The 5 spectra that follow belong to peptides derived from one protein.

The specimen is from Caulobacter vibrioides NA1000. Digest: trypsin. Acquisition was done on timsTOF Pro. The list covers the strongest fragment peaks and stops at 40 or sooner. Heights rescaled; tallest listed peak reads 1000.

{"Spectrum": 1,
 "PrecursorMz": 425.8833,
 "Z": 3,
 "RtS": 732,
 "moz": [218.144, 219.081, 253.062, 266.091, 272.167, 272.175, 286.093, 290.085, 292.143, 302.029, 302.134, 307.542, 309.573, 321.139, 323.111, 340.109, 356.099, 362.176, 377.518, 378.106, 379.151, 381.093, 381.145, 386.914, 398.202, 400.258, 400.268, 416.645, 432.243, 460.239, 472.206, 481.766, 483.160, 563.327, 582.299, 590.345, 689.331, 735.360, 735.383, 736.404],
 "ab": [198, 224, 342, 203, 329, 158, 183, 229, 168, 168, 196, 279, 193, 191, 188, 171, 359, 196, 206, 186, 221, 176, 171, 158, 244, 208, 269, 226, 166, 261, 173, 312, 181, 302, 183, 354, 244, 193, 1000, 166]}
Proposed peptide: GEEPKGDYKPR
Match probability: 99%
Fragment assignments: 735.38 = y6; 563.33 = y4; 400.27 = y3; 432.24 = y7^2; 272.18 = y2

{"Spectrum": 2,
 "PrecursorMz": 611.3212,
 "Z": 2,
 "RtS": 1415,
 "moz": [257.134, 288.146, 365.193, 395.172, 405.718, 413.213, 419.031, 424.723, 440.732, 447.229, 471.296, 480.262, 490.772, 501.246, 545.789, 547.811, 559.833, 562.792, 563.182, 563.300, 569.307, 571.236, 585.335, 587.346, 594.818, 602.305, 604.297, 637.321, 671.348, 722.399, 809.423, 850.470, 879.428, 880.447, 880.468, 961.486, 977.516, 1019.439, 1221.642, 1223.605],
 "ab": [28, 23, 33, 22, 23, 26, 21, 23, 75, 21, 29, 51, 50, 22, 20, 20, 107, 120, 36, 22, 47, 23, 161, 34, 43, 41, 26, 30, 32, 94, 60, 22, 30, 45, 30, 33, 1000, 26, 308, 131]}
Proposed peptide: PFPASHPALER
Match probability: 99%
Fragment assignments: 977.52 = y9; 1221.64 = precursor; 585.34 = y5; 562.79 = y10^2; 722.40 = y6; 440.73 = y8^2; 809.42 = y7; 480.26 = y9-H2O^2; 880.47 = y8; 637.32 = b6; 413.21 = b4

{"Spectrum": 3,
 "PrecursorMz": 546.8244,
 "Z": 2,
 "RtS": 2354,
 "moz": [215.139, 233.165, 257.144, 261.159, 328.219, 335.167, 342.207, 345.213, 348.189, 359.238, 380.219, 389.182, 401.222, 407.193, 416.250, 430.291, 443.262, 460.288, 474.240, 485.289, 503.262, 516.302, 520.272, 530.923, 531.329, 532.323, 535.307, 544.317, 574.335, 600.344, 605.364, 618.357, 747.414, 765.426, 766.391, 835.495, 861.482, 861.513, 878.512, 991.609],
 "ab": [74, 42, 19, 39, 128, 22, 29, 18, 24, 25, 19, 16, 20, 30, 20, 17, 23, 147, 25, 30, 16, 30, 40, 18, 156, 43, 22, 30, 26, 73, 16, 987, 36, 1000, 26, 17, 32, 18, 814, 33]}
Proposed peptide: TLLFSATLAR
Match probability: 99%
Fragment assignments: 765.43 = y7; 618.36 = y6; 878.51 = y8; 531.33 = y5; 460.29 = y4; 328.22 = b3; 215.14 = b2; 600.34 = y6-H2O; 233.17 = int(LF-CO); 261.16 = int(LF); 747.41 = y7-H2O; 991.61 = y9; 861.48 = y8-NH3; 407.19 = int(FSAT); 544.32 = b5-H2O; 342.21 = y3-NH3; 359.24 = y3; 348.19 = int(LFS); 443.26 = y4-NH3

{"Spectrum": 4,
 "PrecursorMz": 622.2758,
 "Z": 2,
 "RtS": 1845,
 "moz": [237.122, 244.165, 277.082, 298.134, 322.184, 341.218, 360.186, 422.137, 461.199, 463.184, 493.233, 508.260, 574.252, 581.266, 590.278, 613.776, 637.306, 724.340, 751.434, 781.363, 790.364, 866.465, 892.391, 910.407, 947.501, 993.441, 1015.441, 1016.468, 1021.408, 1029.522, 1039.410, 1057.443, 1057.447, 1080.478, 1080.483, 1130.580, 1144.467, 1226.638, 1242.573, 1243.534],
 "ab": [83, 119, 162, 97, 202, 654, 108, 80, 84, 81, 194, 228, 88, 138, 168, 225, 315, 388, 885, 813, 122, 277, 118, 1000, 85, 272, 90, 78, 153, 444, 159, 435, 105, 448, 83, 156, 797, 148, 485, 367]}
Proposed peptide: VSM(ox)EGSEWFR
Match probability: 99%
Fragment assignments: 910.41 = y7; 781.36 = y6; 1144.47 = y9; 1080.48 = y9-CH4SO; 1057.44 = y8; 724.34 = y5; 1243.53 = precursor; 637.31 = y4; 993.44 = y8-CH4SO; 508.26 = y3; 322.18 = y2; 277.08 = int(M(ox)E); 1039.41 = y8-H2O; 892.39 = y7-H2O; 463.18 = b4
Another precursor seems to contribute: LTYDPEALPPK (2+, m/z 622.33): 244.17 = y2; 341.22 = y3; 590.28 = b5; 751.43 = y7; 790.36 = b7; 866.47 = y8; 1029.52 = y9

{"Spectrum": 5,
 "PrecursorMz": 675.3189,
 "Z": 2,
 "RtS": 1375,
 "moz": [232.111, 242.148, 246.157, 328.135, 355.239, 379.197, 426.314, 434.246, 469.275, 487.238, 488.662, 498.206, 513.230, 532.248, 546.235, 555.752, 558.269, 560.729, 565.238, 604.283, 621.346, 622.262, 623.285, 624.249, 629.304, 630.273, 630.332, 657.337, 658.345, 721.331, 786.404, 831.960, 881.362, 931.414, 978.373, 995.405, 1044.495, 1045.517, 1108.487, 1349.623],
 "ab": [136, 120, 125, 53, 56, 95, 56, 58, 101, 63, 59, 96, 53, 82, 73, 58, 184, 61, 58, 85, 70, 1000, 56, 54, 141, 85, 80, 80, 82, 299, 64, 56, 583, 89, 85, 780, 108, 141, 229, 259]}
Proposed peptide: AAVINC(cam)VGGM(ox)DAR
Match probability: 99%
Fragment assignments: 622.26 = y6; 995.41 = y9; 881.36 = y8; 721.33 = y7; 1349.62 = precursor; 1108.49 = y10; 629.30 = b6; 246.16 = y2; 242.15 = b3; 1044.50 = y10-CH4SO; 469.28 = b5; 498.21 = y9^2; 604.28 = y11^2; 978.37 = y9-NH3; 546.24 = y10-NH3^2; 487.24 = int(VINC(cam)); 565.24 = y5; 355.24 = b4

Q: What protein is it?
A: DEAD-box RNA helicase-like protein (CCNA_01546, A0A0H3C896).

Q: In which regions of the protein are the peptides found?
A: PFPASHPALER (2-12), AAVINCVGGMDAR (102-114), TLLFSATLAR (181-190), VSMEGSEWFR (466-475), GEEPKGDYKPR (618-628).

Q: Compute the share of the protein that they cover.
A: 7%, that is 55 of 741 residues.